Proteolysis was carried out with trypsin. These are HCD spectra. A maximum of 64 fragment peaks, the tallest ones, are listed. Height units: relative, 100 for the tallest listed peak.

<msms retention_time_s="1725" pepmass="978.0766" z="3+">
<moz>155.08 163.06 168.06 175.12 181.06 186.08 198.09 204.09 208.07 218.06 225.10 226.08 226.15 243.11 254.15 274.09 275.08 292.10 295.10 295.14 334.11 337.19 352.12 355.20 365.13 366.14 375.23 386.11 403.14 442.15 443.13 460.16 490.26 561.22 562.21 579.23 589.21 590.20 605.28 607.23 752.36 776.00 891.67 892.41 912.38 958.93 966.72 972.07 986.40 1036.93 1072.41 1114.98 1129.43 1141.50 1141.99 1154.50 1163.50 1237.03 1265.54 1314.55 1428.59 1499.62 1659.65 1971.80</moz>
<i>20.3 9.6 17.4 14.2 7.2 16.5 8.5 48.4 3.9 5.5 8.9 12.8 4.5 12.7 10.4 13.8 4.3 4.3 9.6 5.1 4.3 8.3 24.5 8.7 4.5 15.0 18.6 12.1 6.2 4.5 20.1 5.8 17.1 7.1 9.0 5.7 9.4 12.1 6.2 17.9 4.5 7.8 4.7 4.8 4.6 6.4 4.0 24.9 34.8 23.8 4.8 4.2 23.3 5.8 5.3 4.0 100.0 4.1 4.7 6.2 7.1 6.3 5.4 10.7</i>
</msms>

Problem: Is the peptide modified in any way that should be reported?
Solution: Yes (carbamidomethylation on C3, carbamidomethylation on C13, carbamidomethylation on K16, carbamidomethylation on C18 and carbamidomethylation on C19).

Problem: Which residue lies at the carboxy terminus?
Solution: R (arginine).

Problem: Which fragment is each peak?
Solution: 155.08 PG internal, 175.12 y1+, 218.06 C[Carbamidomethyl]G internal, 225.10 b2-H2O+, 226.08 b2-NH3+, 243.11 b2+, 254.15 PGV internal, 275.08 NC[Carbamidomethyl] internal, 355.20 PGVT internal, 365.13 C[Carbamidomethyl]GF internal, 375.23 y3+, 386.11 b3-NH3+, 403.14 b3+, 442.15 b4-H2O+, 443.13 b4-NH3+, 460.16 b4+, 490.26 y4+, 579.23 a5+, 589.21 b5-H2O+, 590.20 b5-NH3+, 605.28 y5+, 607.23 b5+, 752.36 y6+, 912.38 y7+, 972.07 p-H2O+++, 986.40 y16++, 1036.93 y17++, 1072.41 y8+, 1114.98 y19++, 1129.43 y9+, 1154.50 y20-H2O++, 1163.50 y20++, 1237.03 y21++, 1265.54 y22++, 1314.55 y10+, 1428.59 y11+, 1499.62 y12+, 1659.65 y13+, 1971.80 y16+

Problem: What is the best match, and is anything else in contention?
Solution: QNC[Carbamidomethyl]GFPGVTPSQC[Carbamidomethyl]ANK[Carbamidomethyl]GC[Carbamidomethyl]C[Carbamidomethyl]FDDTVR
Confidence: very likely

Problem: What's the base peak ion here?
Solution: m/z 1163.50 = y20++; the last 20 residues (PGVTPSQCANKGCCFDDTVR), charge 2+.

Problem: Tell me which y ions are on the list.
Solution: y1, y3, y4, y5, y6, y7, y8, y9, y10, y11, y12, y13, y16, y17, y19, y20, y21 and y22.

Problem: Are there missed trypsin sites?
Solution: Zero missed sites.